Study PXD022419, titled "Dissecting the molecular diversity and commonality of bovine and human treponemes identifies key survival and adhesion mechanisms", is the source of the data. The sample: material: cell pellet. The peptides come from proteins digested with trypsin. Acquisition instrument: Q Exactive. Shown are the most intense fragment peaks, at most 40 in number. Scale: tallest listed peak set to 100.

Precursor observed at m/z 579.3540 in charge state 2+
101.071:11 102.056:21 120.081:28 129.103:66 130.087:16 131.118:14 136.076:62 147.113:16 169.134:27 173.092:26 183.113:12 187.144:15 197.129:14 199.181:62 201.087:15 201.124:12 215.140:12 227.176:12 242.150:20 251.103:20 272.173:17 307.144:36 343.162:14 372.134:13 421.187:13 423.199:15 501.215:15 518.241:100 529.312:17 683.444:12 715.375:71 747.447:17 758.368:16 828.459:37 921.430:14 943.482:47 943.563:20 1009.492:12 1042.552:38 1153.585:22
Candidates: {"LTPVLM(ox)VGALK": 0.90}
Mods: oxidation on M6
Calculated monoisotopic mass: 1156.6890 Da
Mass error: +3.9 ppm
Matched intensity: 18%
Protein match: Ion-translocating oxidoreductase complex subunit C (rnfC, A0A0B7GX01)
Stretches of unproven order: L1-T2, P3-V4, L5-L10
Peak assignments: y1-H2O (129.103), y9 (943.563), y7 (747.447), y1 (147.113), y1-NH3 (130.087), a2 (187.144), b2-H2O (197.129), y7-CH4SO (683.444), b2 (215.140)
Apparently also in the isolation window: AENSDKLYILQVDIGEEKPR/4 at m/z 580.06, with b2 (201.087), y2 (272.173), y4 (529.312), y6 (715.375), b7 (758.368), y7 (828.459), b8 (921.430), y8 (943.482), y9 (1042.552)